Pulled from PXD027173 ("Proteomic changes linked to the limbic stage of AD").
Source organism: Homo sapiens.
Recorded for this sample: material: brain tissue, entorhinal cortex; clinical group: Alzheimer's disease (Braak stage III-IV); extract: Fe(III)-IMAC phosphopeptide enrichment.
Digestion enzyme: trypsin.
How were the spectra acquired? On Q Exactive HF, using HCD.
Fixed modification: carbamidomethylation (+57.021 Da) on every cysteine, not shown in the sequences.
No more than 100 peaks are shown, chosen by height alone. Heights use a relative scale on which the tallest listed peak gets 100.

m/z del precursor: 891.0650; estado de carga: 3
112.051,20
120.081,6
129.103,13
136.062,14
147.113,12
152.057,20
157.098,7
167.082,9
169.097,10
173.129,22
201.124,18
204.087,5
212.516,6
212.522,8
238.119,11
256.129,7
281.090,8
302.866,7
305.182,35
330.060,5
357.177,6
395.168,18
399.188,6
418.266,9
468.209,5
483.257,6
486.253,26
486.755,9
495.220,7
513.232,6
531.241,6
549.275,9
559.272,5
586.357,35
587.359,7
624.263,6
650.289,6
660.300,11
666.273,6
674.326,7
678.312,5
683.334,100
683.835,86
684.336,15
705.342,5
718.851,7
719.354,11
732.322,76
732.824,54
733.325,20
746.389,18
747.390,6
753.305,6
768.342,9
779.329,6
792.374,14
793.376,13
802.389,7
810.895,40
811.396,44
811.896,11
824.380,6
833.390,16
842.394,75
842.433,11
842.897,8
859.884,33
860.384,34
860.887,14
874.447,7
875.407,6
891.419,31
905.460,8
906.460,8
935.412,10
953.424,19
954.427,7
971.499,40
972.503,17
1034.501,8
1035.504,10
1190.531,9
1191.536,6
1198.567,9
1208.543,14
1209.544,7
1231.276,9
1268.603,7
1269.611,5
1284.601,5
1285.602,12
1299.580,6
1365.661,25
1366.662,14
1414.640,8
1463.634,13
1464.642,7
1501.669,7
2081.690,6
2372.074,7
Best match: SISSSSFGAEPSAPGGGGS[+79.9663]PGACPALGTK (0.99)
Modifications: phosphorylation on S19
Formula: C108H172N31O44PS
Theoretical neutral mass: 2670.1633 Da
Mass error: +3.7 ppm
Explained intensity: 67%
Bond coverage: 11 of 28
Protein's organism: Homo sapiens
Precursor neutral mass: 2670.173 Da
Assigned peaks:
| m/z | ion |
|---|---|
| 683.334 | y16-H3PO4^2 |
| 683.835 | y16-H3PO4^2 13C |
| 732.322 | y16^2 |
| 732.824 | y16^2 13C |
| 811.396 | y19-H3PO4^2 13C |
| 971.499 | y10 |
| 810.895 | y19-H3PO4^2 |
| 586.357 | y6 |
| 305.182 | y3 |
| 860.384 | y19^2 13C |
| 859.884 | y19^2 |
| 486.253 | y10^2 |
| 1365.661 | y16-H3PO4 |
| 173.129 | a2 |
| 733.325 | y16^2 13C2 |
| 953.424 | b10 |
| 746.389 | y7 |
| 201.124 | b2 |
| 972.503 | y10 13C |
| 684.336 | y16-H3PO4^2 13C2 |
| 1208.543 | b13 |
| 1366.662 | y16-H3PO4 13C |
| 860.887 | y19^2 13C2 |
| 1463.634 | y16 |
| 129.103 | y1-H2O |
| 147.113 | y1 |
| 238.119 | int PSA-H2O |
| 719.354 | y17-H3PO4^2 13C |
| 811.896 | y19-H3PO4^2 13C2 |
| 935.412 | b10-H2O |
| 169.097 | int AP |
| 486.755 | y10^2 13C |
| 549.275 | y12-H3PO4^2 |
| 1190.531 | b13-H2O |
| 418.266 | y4 |
| 1268.603 | y15-H3PO4 |
| 718.851 | y17-H3PO4^2 |
| 256.129 | int PSA |
| 1464.642 | y16 13C |
| 587.359 | y6 13C |
| 874.447 | y9 |
| 954.427 | b10 13C |
| 1209.544 | b13 13C |
| 531.241 | b6-H2O |
| 1191.536 | b13-H2O 13C |
| 357.177 | b4-H2O |
| 824.380 | b9 |
| 120.081 | immonium F |
| 747.390 | y7 13C |
| 1269.611 | y15-H3PO4 13C |
| 678.312 | b7-H2O |